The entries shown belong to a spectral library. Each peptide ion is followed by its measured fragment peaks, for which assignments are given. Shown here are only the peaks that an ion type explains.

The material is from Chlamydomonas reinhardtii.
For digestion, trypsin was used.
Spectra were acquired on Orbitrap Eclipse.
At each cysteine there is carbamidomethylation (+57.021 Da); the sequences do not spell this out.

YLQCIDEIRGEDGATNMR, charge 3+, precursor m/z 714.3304
- 175.119  0.04 y1+
- 242.150  0.04 internal LQ
- 249.160  0.70 a2+
- 277.155  0.28 b2+
- 289.097  0.03 internal QC
- 358.161  0.02 internal IDE
- 402.181  0.02 internal LQC
- 405.214  0.14 b3+
- 521.251  0.04 y4+
- 553.754  0.11 y10++
- 565.244  0.05 b4+
- 610.296  0.23 y11++
- 622.281  0.22 y16+++
- 649.309  0.25 y6+
- 659.976  0.05 y17+++
- 674.817  0.22 y12++
- 678.327  0.02 b5+
- 708.656  0.08 parent-NH3+++
- 723.326  0.02 y13-H2O++
- 732.331  0.50 y13++
- 764.336  0.07 y7+
- 788.873  0.33 y14++
- 859.883  0.02 y15-H2O++
- 860.375  0.04 y15-NH3++
- 868.888  1.00 y15++
- 923.911  0.11 y16-H2O++
- 924.406  0.46 y16-NH3++
- 932.917  0.94 y16++
- 950.399  0.08 y9+
- 989.459  0.14 y17++
Confidence: 0.99